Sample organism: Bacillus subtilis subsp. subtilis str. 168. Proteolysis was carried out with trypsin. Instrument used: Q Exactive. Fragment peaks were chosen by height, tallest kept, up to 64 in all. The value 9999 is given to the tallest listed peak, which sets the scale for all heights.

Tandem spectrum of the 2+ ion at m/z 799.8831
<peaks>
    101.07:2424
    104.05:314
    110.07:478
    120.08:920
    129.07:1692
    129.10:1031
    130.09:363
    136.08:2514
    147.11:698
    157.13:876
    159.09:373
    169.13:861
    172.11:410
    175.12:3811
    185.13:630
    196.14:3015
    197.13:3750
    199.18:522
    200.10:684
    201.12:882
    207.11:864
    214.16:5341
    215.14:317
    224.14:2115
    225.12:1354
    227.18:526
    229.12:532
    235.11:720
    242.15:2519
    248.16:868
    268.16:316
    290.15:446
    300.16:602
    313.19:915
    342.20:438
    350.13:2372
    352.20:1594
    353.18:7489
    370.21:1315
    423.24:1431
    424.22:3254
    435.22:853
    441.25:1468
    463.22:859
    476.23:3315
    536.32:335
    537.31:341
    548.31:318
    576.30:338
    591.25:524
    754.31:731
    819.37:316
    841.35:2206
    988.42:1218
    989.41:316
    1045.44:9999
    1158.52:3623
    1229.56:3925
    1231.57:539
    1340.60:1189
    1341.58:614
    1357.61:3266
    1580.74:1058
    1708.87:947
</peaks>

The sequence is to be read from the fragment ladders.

At charge 2+, a precursor m/z of 799.8831 gives a neutral mass of 1597.752 Da.

y-ion ladder, read starting at the C-terminus, from H2O plus a proton (19.018):
y1 175.12: +156.10 = R
y2 290.15: +115.03 = D
y3 476.23: +186.08 = W
y4 591.25: +115.02 = D
y5 754.31: +163.06 = Y
y6 841.35: +87.04 = S
y7 988.42: +147.07 = F
y8 1045.44: +57.02 = G
y9 1158.52: +113.08 = L/I
y10 1229.56: +71.04 = A
y11 1357.61: +128.05 = Q
From the final y ion to the full peptide (MH+): 241.15 = a gap that may be L/I + Q (this step gives no order)

b ions: N-terminus first, starting mass one proton (1.007):
b2 242.15: +241.14 = a gap that may be L/I + Q (this step gives no order)
b3 370.21: +128.06 = Q
b4 441.25: +71.04 = A

The steps fix <241.14>QALGFSYDWDR, where a mass stands for residues that they leave open. I and L are not distinguished.

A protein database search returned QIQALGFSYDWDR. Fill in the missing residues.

- QI: calculated 241.143, observed 241.14
The peptide's calculated mass is 1597.753 Da.

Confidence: high, 99%
Fragment matches: 175.12 y_1, 290.15 y_2, 476.23 y_3, 591.25 y_4, 754.31 y_5, 841.35 y_6, 988.42 y_7, 1045.44 y_8, 1158.52 y_9, 1229.56 y_10, 1357.61 y_11, 242.15 b_2, 370.21 b_3, 441.25 b_4, 1340.60 y_11-17, 224.14 b_2-18, 225.12 b_2-17, 352.20 b_3-18, 353.18 b_3-17, 423.24 b_4-18, 424.22 b_4-17, 536.32 b_5-18, 537.31 b_5-17, 101.07 a_1, 214.16 a_2, 157.13 int(AL-28), 172.11 int(QA-28), 185.13 int(AL), 200.10 int(QA), 207.11 int(FS-28), 235.11 int(FS), 313.19 int(IQA), 120.08 imm. F, 136.08 imm. Y, 159.09 imm. W